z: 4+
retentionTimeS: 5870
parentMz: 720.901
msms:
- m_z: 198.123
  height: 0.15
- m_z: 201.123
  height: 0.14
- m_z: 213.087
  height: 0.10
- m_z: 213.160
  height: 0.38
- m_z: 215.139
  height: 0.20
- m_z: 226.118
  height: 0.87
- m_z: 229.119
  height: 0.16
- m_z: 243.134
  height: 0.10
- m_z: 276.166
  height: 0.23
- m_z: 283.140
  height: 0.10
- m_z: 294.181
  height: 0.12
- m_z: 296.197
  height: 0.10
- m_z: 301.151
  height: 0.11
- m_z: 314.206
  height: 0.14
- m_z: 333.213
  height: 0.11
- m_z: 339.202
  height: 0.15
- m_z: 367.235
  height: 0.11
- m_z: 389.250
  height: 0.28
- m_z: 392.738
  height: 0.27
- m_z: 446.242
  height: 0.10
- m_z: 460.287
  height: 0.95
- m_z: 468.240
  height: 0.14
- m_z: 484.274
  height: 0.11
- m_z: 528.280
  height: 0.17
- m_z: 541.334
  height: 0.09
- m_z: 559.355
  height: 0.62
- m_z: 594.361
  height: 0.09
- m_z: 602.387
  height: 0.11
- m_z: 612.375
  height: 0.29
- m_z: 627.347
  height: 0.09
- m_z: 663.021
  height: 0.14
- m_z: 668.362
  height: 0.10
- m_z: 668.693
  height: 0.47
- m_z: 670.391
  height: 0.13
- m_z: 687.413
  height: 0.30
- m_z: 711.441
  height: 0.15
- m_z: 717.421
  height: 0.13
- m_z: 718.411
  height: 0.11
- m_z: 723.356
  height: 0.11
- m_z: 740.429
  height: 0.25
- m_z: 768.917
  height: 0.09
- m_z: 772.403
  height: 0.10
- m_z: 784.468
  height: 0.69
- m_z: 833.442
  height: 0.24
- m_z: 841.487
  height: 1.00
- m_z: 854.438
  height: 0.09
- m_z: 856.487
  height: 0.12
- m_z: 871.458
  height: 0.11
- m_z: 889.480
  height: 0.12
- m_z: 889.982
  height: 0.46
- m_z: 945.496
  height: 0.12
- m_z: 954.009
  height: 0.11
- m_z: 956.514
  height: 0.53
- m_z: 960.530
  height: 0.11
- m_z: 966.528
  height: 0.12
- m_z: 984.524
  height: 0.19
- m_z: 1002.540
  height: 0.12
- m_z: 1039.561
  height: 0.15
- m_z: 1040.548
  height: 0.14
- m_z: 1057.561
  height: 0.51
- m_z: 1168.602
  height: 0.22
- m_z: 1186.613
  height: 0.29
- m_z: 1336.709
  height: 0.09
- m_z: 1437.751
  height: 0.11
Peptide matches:
  VLTAQNIMIKPLTTAVETDGPQVALTR 99%
Modified residues: none
Monoisotopic mass: 2879.5790 Da
Bonds covered: 14 of 26
Organism: Streptococcus mutans
Precursor neutral mass: 2879.575 Da
Stretches of unproven order: V1-L2, A4-N6, M8-V16, T26-R27
Identified fragments: 198.123 -> PQ-CO internal, 201.123 -> VE-CO internal, 213.160 -> b2+, 215.139 -> LT internal, 226.118 -> PQ internal, 229.119 -> VE internal, 276.166 -> y2+, 283.140 -> GPQ internal, 296.197 -> b3-H2O+, 301.151 -> TAQ internal, 314.206 -> b3+, 367.235 -> b4-H2O+, 389.250 -> y3+, 392.738 -> y7++, 460.287 -> y4+, 484.274 -> PLTTA internal, 559.355 -> y5+, 627.347 -> b6+, 670.391 -> y6-NH3+, 687.413 -> y6+, 740.429 -> b7+, 784.468 -> y7+, 841.487 -> y8+, 854.438 -> b8-NH3+, 956.514 -> y9+, 1039.561 -> y10-H2O+, 1057.561 -> y10+, 1168.602 -> y11-H2O+, 1186.613 -> y11+

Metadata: Sample source (organism): Streptococcus mutans serotype C. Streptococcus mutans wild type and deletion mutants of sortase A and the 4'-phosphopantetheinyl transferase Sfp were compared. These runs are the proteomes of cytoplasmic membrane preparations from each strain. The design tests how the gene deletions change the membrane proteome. Recorded for this sample: material: cytoplasmic membrane; medium: Terleckyj defined medium; genotype: wild type. Proteins were subjected to digestion with trypsin. Source instrument: Q Exactive HF.